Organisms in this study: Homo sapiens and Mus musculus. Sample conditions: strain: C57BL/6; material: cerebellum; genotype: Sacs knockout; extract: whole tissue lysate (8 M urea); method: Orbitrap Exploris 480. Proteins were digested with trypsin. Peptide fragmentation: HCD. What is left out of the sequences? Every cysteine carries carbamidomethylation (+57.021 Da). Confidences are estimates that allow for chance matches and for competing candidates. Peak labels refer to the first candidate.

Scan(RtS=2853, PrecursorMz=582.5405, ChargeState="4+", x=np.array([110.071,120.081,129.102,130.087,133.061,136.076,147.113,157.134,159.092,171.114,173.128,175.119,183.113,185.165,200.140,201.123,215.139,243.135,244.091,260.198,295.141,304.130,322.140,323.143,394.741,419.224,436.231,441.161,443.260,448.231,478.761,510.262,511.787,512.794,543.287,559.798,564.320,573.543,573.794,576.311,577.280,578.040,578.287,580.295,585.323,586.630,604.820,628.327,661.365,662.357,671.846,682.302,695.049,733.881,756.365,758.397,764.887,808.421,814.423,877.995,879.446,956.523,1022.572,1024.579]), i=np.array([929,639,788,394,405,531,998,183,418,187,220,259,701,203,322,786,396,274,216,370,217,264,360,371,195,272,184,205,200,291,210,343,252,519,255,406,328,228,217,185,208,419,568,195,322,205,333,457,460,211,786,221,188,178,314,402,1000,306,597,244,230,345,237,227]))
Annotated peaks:
mz,ion
175.119,y1 +R
394.741,y7^2
559.798,y10^2 +TND
628.327,y11^2 +H
419.224,y11^3
671.846,y12^2 +S
448.231,y12^3
764.887,y13^2 +W
510.262,y13^3
814.423,y14^2 +V
543.287,y14^3
756.365,y13-NH3^2
441.161,b4-NH3
682.302,b6-H2O
200.140,a2
578.040,p-H2O^4
578.287,p-NH3^4
110.071,imm(H)
159.092,imm(W)
Possible sequences:
- QVDDLEVWSHTNDTIGSVRR | 90%
Molecular formula: C98H155N31O35 | Precursor mass error: +1.2 ppm | Measured neutral mass: 2326.133 Da